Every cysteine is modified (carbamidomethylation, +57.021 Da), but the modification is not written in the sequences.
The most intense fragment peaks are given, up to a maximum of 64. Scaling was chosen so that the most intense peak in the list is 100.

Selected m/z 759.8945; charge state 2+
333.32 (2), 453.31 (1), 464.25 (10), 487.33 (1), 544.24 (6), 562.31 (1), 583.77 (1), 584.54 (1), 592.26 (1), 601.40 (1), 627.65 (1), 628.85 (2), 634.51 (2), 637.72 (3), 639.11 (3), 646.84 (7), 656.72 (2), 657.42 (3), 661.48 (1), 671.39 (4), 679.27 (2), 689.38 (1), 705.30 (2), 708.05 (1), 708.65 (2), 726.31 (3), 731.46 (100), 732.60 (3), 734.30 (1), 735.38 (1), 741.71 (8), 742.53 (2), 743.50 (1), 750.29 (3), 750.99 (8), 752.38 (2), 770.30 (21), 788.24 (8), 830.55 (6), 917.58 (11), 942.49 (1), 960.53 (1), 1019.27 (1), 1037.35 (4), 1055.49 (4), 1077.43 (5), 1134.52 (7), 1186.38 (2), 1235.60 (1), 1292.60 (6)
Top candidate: LIGTGCSVPGIMASR, 99%
Mods: only the fixed ones
Formula: C63H111N19O20S2
Calculated monoisotopic mass: 1517.7694 Da
Explained intensity: 76%
Cleavages seen: 8 of 14
Cleavage: one end was not made by the enzyme
Fragment assignments: 333.32 y3; 464.25 y4; 646.84 y13²⁺; 671.39 b7-H2O; 731.46 y7; 732.60 y7 13C; 750.99 p-H2O²⁺; 770.30 b8-H2O; 788.24 b8; 830.55 y8; 917.58 y9; 1037.35 b11-H2O; 1055.49 b11; 1077.43 y10; 1134.52 y11; 1186.38 b12; 1292.60 y13

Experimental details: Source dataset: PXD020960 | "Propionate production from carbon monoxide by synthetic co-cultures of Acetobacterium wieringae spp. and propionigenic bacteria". Species listed for the study: Acetobacterium wieringae and Anaerotignum neopropionicum DSM 3847. Recorded for this sample: strain: Acetobacterium wieringae strain JM + Anaerotignum neopropionicum DSM 3847; material: cell pellet; treatment: carbon monoxide with 20 mM acetate; medium: basal medium with 1 mM formate, 0.1 g/L yeast extract, 20 mM acetate, CO/N2/CO2 (50:30:20) headspace; time: day 4; extract: SDS lysate, in-gel trypsin digest; fraction: gel slice 1. Digestion protease: trypsin. Precursors were fragmented using CID; instrument: LTQ Orbitrap. Low-resolution MS/MS; allow 0.5 m/z on fragment masses.